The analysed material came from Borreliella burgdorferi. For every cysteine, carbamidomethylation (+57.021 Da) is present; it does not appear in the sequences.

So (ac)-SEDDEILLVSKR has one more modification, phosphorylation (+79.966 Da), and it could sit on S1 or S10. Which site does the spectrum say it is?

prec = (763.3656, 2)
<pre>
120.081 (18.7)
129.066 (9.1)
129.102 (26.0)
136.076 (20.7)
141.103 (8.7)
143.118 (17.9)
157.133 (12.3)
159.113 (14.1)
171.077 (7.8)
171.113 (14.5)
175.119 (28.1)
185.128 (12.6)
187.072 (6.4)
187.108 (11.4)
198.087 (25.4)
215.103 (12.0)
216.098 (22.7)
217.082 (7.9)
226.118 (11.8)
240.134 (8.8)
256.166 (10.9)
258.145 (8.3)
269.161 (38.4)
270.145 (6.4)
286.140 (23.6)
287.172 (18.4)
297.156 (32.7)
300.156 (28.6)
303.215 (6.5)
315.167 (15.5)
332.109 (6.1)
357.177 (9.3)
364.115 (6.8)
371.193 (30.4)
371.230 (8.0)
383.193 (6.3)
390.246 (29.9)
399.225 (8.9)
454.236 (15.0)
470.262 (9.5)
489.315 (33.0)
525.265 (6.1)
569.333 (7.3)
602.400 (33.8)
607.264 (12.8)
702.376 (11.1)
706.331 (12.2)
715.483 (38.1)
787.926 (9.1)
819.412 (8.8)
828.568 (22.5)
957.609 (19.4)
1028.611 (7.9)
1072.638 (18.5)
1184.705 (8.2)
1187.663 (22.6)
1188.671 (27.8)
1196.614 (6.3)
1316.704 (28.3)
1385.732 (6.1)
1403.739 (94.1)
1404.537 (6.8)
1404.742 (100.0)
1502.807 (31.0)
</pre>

y4 at 489.315, y5 at 602.400 and y6 at 715.483: consistent with S1, not with S10. Result: site S1, (ac)-S(ph)EDDEILLVSKR.

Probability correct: 0.90
Identified fragments: y1 at 175.119, y2 at 303.215, y3 at 390.246, y4 at 489.315, y5 at 602.400, y6 at 715.483, y7 at 828.568, y8 at 957.609, y9 at 1072.638, y10 at 1187.663, y10+i at 1188.671, y11 at 1316.704